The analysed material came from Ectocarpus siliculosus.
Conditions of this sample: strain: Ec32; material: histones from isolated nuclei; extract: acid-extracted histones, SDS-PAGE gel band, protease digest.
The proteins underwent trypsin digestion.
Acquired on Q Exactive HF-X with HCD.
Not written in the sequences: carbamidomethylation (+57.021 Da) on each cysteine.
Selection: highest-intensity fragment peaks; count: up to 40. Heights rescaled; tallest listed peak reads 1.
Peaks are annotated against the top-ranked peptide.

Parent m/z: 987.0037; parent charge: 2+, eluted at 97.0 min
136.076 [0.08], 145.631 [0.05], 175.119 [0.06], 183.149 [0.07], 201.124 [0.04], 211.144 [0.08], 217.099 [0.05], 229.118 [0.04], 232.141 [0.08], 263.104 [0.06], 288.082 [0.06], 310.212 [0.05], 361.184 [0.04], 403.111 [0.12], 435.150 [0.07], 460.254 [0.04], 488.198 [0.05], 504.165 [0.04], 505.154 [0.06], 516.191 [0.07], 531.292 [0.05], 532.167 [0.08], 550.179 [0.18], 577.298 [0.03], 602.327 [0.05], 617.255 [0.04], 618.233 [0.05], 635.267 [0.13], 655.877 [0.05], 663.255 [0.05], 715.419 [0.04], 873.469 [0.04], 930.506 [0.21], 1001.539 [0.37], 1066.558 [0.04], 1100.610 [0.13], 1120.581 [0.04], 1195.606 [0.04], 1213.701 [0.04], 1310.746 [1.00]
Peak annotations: 175.119 y1 +R, 232.141 y2 +G, 361.184 y3 +E, 460.254 y4 +V, 531.292 y5 +A, 602.327 y6 +A, 930.506 y10, 1001.539 y11 +A, 1100.610 y12 +V, 1213.701 y13 +L, 1310.746 y14 +P, 655.877 y14++, 263.104 b2 +FD, 435.150 b4 +GD, 550.179 b5 +D, 532.167 b5-H2O, 183.149 IP-CO internal, 201.124 DI-CO internal, 211.144 IP internal, 229.118 DI internal, 288.082 DGD internal, 310.212 PLV internal, 403.111 DGDD internal
Sequence: FDGDDIPLVAGSALAAVEGR
Estimated probability: 0.99
PTMs: none
Elemental formula: C86H137N23O30
Theoretical neutral mass: 1971.9902 Da
Precursor error: +1.4 ppm
Intensity explained: 77%
Bond coverage: 14 of 19
Protein match: Elongation factor Tu, chloroplastic (Tuf1, D8LDT2)
Protein's organism: Ectocarpus siliculosus
Measured neutral mass: 1971.993 Da